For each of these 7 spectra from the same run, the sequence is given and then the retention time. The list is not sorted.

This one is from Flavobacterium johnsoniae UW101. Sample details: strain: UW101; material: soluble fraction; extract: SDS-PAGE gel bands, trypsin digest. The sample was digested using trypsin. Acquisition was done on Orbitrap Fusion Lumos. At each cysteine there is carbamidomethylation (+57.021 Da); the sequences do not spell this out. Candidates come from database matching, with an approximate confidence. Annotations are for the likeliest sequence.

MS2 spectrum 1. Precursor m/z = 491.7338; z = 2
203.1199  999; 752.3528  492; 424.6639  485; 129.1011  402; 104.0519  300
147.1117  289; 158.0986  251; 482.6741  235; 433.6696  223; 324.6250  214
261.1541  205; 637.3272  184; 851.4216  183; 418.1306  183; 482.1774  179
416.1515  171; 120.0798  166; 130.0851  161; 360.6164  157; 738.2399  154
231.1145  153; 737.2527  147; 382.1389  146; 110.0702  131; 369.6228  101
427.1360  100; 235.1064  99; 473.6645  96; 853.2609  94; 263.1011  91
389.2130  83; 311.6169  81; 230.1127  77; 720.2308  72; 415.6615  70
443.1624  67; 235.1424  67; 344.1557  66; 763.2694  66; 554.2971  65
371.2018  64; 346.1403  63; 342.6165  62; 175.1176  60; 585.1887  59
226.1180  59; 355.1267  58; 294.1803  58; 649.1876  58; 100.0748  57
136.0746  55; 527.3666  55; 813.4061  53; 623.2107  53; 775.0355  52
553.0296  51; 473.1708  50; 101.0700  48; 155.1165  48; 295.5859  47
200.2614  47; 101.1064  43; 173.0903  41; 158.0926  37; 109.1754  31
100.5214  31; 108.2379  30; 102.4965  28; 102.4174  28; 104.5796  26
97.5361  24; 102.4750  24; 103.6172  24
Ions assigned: 147.1117 (y1+ +K); 261.1541 (y2+ +N); 389.2130 (y3+ +Q); 637.3272 (y5+ +FT); 752.3528 (y6+ +D); 851.4216 (y7+ +V); 231.1145 (b2+ +MV); 346.1403 (b3+ +D); 129.1011 (y1-H2O+); 130.0851 (y1-NH3+); 371.2018 (y3-H2O+); 203.1199 (a2+); 344.1557 (internal TQN); 101.0700 (imm. Q); 101.1064 (imm. K); 104.0519 (imm. M); 120.0798 (imm. F)
Suggested sequence: MVDFTQNK
Confidence: secure, 99%
Also possible: -
Retention time: 25.2 min

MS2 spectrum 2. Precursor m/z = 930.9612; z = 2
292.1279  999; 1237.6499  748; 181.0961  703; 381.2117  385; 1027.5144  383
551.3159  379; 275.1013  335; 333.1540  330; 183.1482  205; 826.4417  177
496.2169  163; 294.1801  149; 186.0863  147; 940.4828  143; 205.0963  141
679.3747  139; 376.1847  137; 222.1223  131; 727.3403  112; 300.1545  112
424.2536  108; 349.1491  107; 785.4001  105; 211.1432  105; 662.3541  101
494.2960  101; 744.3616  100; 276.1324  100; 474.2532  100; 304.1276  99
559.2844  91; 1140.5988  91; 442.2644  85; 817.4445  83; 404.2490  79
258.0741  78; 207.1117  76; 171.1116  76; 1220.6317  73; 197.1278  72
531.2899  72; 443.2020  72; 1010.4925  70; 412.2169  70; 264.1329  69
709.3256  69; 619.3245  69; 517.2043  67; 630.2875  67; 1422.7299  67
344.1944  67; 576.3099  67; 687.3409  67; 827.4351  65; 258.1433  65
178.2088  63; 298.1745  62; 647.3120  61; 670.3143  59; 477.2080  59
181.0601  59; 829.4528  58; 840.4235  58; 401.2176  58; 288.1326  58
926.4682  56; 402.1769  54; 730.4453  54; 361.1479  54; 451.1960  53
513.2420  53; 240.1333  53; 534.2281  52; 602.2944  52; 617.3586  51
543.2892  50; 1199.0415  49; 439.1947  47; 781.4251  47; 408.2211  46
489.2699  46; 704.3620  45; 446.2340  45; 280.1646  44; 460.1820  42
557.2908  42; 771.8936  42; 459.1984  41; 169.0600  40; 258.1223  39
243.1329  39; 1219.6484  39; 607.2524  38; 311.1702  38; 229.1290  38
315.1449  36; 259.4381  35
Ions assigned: 294.1801 (y2+ +FK); 381.2117 (y3+ +S); 494.2960 (y4+ +I); 551.3159 (y5+ +G); 679.3747 (y6+ +Q); 826.4417 (y7+ +F); 940.4828 (y8+ +N); 1027.5144 (y9+ +S); 1140.5988 (y10+ +I); 1237.6499 (y11+ +P); 619.3245 (y11++); 1422.7299 (y13+ +GQ); 785.4001 (y14++ +F); 292.1279 (b2+ +YQ); 439.1947 (b3+ +F); 496.2169 (b4+ +G); 662.3541 (y6-NH3+); 1010.4925 (y9-NH3+); 1219.6484 (y11-H2O+); 1220.6317 (y11-NH3+); 840.4235 (y15-H2O++); 275.1013 (b2-NH3+); 607.2524 (b5-NH3+); 264.1329 (a2+); 171.1116 (internal GI); 183.1482 (internal PI-CO); 186.0863 (internal GQ); 205.0963 (internal FG); 211.1432 (internal PI); 240.1333 (internal GIS-H2O); 258.1433 (internal GIS); 276.1324 (internal QF); 280.1646 (internal PIS-H2O); 298.1745 (internal PIS); 333.1540 (internal QFG); 349.1491 (internal SNF); 412.2169 (internal PISN); 446.2340 (internal FQGI); 477.2080 (internal SNFQ); 559.2844 (internal PISNF); 687.3409 (internal PISNFQ)
Suggested sequence: YQFGQPISNFQGISFK
Confidence: secure, 99%
Also possible: -
Retention time: 40.0 min

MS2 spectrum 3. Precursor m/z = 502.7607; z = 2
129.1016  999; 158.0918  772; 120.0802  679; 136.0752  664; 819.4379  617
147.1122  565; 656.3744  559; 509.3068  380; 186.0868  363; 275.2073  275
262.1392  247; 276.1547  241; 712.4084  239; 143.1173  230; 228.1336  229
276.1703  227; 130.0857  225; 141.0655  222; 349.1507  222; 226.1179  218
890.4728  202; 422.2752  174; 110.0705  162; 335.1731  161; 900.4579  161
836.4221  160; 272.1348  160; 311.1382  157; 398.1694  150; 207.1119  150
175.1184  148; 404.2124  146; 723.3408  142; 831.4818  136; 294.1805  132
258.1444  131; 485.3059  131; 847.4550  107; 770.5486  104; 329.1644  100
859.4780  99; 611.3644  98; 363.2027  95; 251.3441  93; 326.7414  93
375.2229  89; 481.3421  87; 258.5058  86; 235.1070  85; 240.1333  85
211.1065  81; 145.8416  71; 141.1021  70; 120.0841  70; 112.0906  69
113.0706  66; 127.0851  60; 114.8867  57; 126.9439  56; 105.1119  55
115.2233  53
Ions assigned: 147.1122 (y1+ +K); 275.2073 (y2+ +K); 422.2752 (y3+ +F); 509.3068 (y4+ +S); 656.3744 (y5+ +F); 819.4379 (y6+ +Y); 890.4728 (y7+ +A); 186.0868 (b2+ +NA); 349.1507 (b3+ +Y); 129.1016 (y1-H2O+); 130.0857 (y1-NH3+); 158.0918 (a2+); 207.1119 (internal AY-CO); 235.1070 (internal AY); 276.1703 (internal FK); 311.1382 (internal YF); 363.2027 (internal SFK); 398.1694 (internal YFS); 120.0802 (imm. F); 136.0752 (imm. Y)
Suggested sequence: NAYFSFKK
Confidence: secure, 99%
Also possible: -
Retention time: 25.3 min

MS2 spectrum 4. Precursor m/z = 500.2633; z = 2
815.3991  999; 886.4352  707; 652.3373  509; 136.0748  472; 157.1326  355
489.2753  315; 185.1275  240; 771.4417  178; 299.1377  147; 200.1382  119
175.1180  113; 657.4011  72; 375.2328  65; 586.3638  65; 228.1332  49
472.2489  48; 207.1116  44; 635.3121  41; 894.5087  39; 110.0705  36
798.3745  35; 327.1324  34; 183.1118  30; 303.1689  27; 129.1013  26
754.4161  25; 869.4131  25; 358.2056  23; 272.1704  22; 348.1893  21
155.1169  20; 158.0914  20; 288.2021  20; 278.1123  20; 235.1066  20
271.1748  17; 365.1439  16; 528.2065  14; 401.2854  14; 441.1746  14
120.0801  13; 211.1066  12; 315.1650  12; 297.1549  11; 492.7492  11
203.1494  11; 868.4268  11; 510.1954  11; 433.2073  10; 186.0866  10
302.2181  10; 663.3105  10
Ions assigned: 175.1180 (y1+ +R); 288.2021 (y2+ +L); 375.2328 (y3+ +S); 489.2753 (y4+ +N); 652.3373 (y5+ +Y); 815.3991 (y6+ +Y); 886.4352 (y7+ +A); 185.1275 (b2+ +IA); 348.1893 (b3+ +Y); 158.0914 (y1-NH3+); 271.1748 (y2-NH3+); 358.2056 (y3-NH3+); 472.2489 (y4-NH3+); 635.3121 (y5-NH3+); 798.3745 (y6-NH3+); 868.4268 (y7-H2O+); 869.4131 (y7-NH3+); 157.1326 (a2+); 207.1116 (internal AY-CO); 235.1066 (internal AY); 278.1123 (internal YN); 297.1549 (internal NSL-H2O); 299.1377 (internal YY-CO); 315.1650 (internal NSL); 327.1324 (internal YY); 365.1439 (internal YNS); 441.1746 (internal YYN); 528.2065 (internal YYNS); 136.0748 (imm. Y)
Suggested sequence: IAYYNSLR
Confidence: secure, 99%
Also possible: -
Retention time: 27.1 min

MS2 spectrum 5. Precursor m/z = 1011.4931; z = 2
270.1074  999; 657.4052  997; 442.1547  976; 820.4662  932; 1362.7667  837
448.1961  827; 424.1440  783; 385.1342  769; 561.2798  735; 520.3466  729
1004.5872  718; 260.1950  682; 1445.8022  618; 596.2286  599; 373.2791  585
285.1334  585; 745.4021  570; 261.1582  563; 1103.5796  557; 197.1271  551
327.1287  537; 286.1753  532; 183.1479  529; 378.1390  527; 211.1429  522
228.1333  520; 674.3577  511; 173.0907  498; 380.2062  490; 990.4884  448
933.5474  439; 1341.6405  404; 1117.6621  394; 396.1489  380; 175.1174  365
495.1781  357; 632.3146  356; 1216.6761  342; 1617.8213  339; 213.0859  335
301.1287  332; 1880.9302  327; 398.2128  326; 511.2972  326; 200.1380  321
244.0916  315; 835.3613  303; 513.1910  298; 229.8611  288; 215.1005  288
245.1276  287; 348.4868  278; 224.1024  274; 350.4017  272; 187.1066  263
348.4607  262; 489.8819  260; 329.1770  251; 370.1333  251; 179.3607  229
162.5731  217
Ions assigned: 260.1950 (y2+ +LK); 373.2791 (y3+ +L); 520.3466 (y4+ +F); 657.4052 (y5+ +H); 820.4662 (y6+ +Y); 933.5474 (y7+ +L); 1004.5872 (y8+ +A); 1117.6621 (y9+ +L); 1362.7667 (y12+ +GST); 270.1074 (b3+ +GPD); 327.1287 (b4+ +G); 442.1547 (b5+ +D); 513.1910 (b6+ +A); 1445.8022 (y13-CH4SO+); 424.1440 (b5-H2O+); 495.1781 (b6-H2O+); 596.2286 (b7-CH4SO+); 244.0916 (internal GDA); 286.1753 (internal TLA); 385.1342 (internal PDGD); 448.1961 (internal YHF); 511.2972 (internal HFLL); 561.2798 (internal LYHF)
Suggested sequence: GPDGDAM(ox)GSTLALYHFLLK
Confidence: secure, 99%
Also possible: -
Retention time: 40.4 min

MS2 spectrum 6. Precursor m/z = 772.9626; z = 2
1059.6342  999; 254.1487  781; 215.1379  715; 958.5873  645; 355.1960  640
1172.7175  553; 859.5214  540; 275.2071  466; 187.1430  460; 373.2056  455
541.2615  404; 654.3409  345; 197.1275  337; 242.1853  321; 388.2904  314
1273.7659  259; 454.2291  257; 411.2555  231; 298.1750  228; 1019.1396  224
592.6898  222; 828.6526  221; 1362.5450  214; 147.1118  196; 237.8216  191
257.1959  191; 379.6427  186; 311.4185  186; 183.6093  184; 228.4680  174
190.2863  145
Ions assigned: 147.1118 (y1+ +K); 275.2071 (y2+ +K); 388.2904 (y3+ +I); 859.5214 (y7+); 958.5873 (y8+ +V); 1059.6342 (y9+ +T); 1172.7175 (y10+ +L); 1273.7659 (y11+ +T); 373.2056 (b4+); 257.1959 (y2-H2O+); 254.1487 (b3-H2O+); 355.1960 (b4-H2O+); 187.1430 (internal TL-CO); 197.1275 (internal TL-H2O); 215.1379 (internal TL); 242.1853 (internal IK)
Suggested sequence: GTLTLTVQETLIKK
Confidence: secure, 99%
Also possible: -
Retention time: 32.3 min

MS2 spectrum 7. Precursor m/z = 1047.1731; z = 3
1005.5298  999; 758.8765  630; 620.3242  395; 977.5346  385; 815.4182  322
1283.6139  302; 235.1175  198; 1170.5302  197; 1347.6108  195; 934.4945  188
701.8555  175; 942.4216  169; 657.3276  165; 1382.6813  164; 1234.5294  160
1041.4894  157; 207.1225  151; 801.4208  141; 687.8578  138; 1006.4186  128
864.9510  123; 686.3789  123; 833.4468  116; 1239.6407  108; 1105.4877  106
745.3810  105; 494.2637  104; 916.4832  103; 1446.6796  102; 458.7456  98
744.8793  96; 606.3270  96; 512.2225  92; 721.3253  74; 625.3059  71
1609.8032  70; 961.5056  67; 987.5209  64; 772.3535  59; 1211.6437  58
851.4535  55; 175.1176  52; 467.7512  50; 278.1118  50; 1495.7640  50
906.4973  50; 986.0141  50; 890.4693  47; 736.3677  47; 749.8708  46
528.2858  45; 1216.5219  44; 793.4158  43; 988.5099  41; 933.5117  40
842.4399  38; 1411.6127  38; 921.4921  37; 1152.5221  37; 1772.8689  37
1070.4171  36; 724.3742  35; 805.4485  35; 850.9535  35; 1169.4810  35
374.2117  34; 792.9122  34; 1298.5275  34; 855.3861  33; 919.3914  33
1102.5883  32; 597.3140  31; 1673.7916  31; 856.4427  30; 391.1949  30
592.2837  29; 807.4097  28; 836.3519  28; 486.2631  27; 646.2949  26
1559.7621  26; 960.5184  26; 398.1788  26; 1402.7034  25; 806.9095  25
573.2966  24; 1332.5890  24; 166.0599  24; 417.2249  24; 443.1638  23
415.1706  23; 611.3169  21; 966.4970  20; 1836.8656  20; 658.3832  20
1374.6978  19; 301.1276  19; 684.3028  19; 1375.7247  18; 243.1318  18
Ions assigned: 175.1176 (y1+ +R); 374.2117 (y3+ +QA); 592.2837 (y5+ +AM(ox)); 721.3253 (y6+ +E); 836.3519 (y7+ +D); 1070.4171 (y9+ +SM(ox)); 1169.4810 (y10+ +V); 1298.5275 (y11+ +E); 1411.6127 (y12+ +I); 486.2631 (b4+); 573.2966 (b5+ +S); 686.3789 (b6+ +L); 833.4468 (b7+ +F); 417.2249 (b7++); 934.4945 (b8+ +T); 467.7512 (b8++); 1005.5298 (b9+ +A); 1102.5883 (b10+ +P); 1239.6407 (b11+ +H); 620.3242 (b11++); 1402.7034 (b12+ +Y); 701.8555 (b12++); 758.8765 (b13++ +N); 815.4182 (b14++ +L); 864.9510 (b15++ +V); 921.4921 (b16++ +I); 986.0141 (b17++ +E); 528.2858 (y5-CH4SO+); 657.3276 (y6-CH4SO+); 772.3535 (y7-CH4SO+); 919.3914 (y8-CH4SO+); 1006.4186 (y9-CH4SO+); 1105.4877 (y10-CH4SO+); 1234.5294 (y11-CH4SO+); 1347.6108 (y12-CH4SO+); 1446.6796 (y13-CH4SO+); 1559.7621 (y14-CH4SO+); 1836.8656 (y16-CH4SO+); 942.4216 (y16-NH3++); 916.4832 (b8-H2O+); 458.7456 (b8-H2O++); 987.5209 (b9-H2O+); 988.5099 (b9-NH3+); 494.2637 (b9-H2O++); 611.3169 (b11-H2O++); 749.8708 (b13-H2O++); 806.9095 (b14-NH3++); 856.4427 (b15-NH3++); 658.3832 (a6+); 805.4485 (a7+); 906.4973 (a8+); 977.5346 (a9+); 1211.6437 (a11+); 1041.4894 (precursor-NH3+++); 207.1225 (internal PH-CO); 235.1175 (internal PH); 243.1318 (internal IE); 278.1118 (internal YN); 301.1276 (internal HY); 391.1949 (internal YNL); 398.1788 (internal PHY); 415.1706 (internal HYN); 512.2225 (internal PHYN); 625.3059 (internal PHYNL); 724.3742 (internal PHYNLV); 807.4097 (b14-NH3++ isotope)
Suggested sequence: RLSESLFTAPHYNLVIEVSM(ox)DEAM(ox)QAR
Confidence: secure, 99%
Also possible: -
Retention time: 37.3 min